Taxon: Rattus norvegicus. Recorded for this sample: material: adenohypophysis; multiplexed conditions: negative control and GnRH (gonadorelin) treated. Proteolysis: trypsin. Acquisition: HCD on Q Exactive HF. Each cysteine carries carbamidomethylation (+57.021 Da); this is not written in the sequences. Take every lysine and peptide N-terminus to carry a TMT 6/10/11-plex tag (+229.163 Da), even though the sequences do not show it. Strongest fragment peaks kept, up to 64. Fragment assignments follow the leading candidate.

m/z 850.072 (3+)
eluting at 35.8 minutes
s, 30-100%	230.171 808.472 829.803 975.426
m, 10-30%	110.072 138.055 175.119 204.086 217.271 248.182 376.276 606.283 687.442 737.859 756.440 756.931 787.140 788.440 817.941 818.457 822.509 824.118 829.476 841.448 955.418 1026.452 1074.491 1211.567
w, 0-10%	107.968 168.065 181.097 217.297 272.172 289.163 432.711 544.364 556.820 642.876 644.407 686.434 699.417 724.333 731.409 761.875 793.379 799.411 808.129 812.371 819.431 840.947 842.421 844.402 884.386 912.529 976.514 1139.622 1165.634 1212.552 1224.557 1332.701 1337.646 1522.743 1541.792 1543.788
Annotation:
y1 +R	175.119
y2 +N	289.163
y6	812.371
y7 +Y	975.426
y8 +V	1074.491
y9 +H	1211.567
y9++	606.283
y12 +PTI	1522.743
y12++	761.875
b5	884.386
b6 +A	955.418
b7 +A	1026.452
b9 +PT	1224.557
b10 +I	1337.646
b11++ +H	737.859
precursor-NH3+++	844.402
Imm-H	110.072
whole tag	230.171
Best candidate: FTMDCAAPTIHVYEQHENR
Estimated confidence: 99%
PTMs: only the fixed ones; Molecular formula: C107[13C]4H167N30[15N]O34S2; Monoisotopic mass: 2547.1838 Da; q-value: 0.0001; Source protein: ER membrane protein complex subunit 8 (Emc8, Q5FVL2); Taxon: Rattus norvegicus